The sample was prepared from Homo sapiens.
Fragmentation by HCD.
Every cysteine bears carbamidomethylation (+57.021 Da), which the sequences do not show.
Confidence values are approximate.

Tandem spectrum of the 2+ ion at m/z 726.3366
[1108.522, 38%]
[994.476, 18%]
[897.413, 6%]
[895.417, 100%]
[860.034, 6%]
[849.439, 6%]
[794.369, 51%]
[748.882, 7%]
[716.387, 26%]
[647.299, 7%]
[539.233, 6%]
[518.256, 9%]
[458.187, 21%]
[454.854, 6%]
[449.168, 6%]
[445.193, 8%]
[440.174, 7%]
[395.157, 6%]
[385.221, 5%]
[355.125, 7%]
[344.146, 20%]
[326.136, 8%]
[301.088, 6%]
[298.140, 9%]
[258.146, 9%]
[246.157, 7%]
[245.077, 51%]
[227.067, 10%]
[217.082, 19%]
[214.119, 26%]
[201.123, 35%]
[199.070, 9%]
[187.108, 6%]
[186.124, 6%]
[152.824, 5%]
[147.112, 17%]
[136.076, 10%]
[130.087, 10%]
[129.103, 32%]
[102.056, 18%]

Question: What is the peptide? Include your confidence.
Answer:
- EDVNVTFEDQQK: 99%

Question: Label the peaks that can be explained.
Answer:
147.112 y_1
518.256 y_4
647.299 y_5
794.369 y_6
895.417 y_7
994.476 y_8
1108.522 y_9
245.077 b_2
344.146 b_3
458.187 b_4
129.103 y_1-H2O
130.087 y_1-NH3
258.146 y_2-NH3
385.221 y_3-H2O
227.067 b_2-H2O
326.136 b_3-H2O
440.174 b_4-H2O
102.056 a_1
217.082 a_2
186.124 internal VN-CO
201.123 internal VT
214.119 internal VN

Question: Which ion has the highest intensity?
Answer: That peak, m/z 895.417, is y_7: the last 7 residues (TFEDQQK), charge 1+.

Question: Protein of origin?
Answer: Prefoldin subunit 4 (PFDN4, Q9NQP4), residues 11 to 22.